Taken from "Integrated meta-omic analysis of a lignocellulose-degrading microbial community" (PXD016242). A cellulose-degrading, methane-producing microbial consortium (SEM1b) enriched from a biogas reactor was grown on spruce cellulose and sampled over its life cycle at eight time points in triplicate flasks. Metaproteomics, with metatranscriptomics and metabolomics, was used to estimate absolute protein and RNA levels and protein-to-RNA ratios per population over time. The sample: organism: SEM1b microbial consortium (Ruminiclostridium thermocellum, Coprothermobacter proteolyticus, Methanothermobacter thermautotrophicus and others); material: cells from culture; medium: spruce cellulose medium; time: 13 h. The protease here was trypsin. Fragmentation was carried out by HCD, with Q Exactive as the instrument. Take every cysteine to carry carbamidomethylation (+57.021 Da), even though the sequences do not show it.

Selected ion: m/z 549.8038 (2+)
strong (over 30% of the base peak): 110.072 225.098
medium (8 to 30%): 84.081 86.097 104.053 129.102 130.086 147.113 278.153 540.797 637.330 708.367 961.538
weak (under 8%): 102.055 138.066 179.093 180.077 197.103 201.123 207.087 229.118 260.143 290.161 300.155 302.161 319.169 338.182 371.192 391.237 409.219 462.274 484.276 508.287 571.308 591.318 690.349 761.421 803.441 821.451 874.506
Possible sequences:
1) HSLAVEAIMK (very high)
Calculated mass: 1097.5903 Da
Mass error: +2.5 ppm
Cleavages seen: 9 of 9
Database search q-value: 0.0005
Protein: Metal dependent phosphohydrolase (Cthe_0145, A3DBQ7)
Position in protein: 22-31
Protein's organism: Acetivibrio thermocellus
Observed mass: 1097.593 Da
Annotation:
| m/z | ion |
|---|---|
| 147.11 | y1 |
| 278.15 | y2 |
| 391.24 | y3 |
| 462.27 | y4 |
| 591.32 | y5 |
| 761.42 | y7 |
| 874.51 | y8 |
| 961.54 | y9 |
| 225.10 | b2 |
| 338.18 | b3 |
| 409.22 | b4 |
| 508.29 | b5 |
| 637.33 | b6 |
| 319.17 | b6++ |
| 708.37 | b7 |
| 821.45 | b8 |
| 129.10 | y1-H2O |
| 130.09 | y1-NH3 |
| 260.14 | y2-H2O |
| 207.09 | b2-H2O |
| 803.44 | b8-H2O |
| 197.10 | a2 |
| 540.80 | p-H2O++ |
| 201.12 | int(SL) |
| 229.12 | int(VE) |
| 300.16 | int(AVE) |
| 371.19 | int(AVEA) |
| 84.08 | imm. K-NH3 |
| 86.10 | imm. L/I |
| 102.06 | imm. E |
| 104.05 | imm. M |
| 110.07 | imm. H |